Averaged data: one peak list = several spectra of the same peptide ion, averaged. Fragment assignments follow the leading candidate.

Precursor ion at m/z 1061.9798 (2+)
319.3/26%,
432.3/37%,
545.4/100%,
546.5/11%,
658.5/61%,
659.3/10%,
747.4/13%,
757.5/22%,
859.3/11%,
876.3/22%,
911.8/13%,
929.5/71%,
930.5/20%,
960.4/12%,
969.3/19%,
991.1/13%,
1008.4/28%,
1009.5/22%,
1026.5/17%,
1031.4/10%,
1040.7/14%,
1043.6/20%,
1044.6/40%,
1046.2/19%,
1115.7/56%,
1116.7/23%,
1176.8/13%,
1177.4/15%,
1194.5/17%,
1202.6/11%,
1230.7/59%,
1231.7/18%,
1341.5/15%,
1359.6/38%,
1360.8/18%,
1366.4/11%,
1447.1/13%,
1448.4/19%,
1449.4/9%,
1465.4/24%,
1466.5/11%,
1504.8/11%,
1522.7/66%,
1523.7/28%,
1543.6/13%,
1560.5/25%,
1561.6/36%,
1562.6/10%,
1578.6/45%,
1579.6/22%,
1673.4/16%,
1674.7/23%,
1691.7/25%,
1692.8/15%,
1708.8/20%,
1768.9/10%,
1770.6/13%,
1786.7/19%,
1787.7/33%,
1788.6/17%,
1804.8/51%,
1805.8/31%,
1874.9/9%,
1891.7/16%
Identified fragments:
319.3	y3
432.3	y4
545.4	y5
546.5	y5 13C
658.5	y6
747.4	b7-NH3
757.5	y7
876.3	b8-NH3
929.5	y9
930.5	y9 13C
1008.4	b9
1009.5	b9 13C
1115.7	y11
1116.7	y11 13C
1177.4	b11-NH3
1194.5	b11
1230.7	y12
1231.7	y12 13C
1359.6	y13
1366.4	b13
1504.8	y14-H2O
1522.7	y14
1523.7	y14 13C
1561.6	b15-NH3
1562.6	b15-NH3 13C
1578.6	b15
1579.6	b15 13C
1674.7	b16-NH3
1691.7	b16
1692.8	b16 13C
1708.8	y16
1804.8	b17
1805.8	b17 13C
1874.9	b18-NH3
1891.7	b18
Top hit: DANNGEYEDGEGDVILLSGR (confidence 0.99)
Formula: C87H135N25O37
Monoisotopic mass: 2121.9451 Da
Matched intensity: 69%
Bond coverage: 12 of 19
Source protein: Vacuolar protein 8 (vac8, O43028)
Position in protein: 520-539

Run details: The sample under study is from Schizosaccharomyces pombe. Fragment ions were generated by CID. MS2 resolution: low (0.5 m/z tolerance).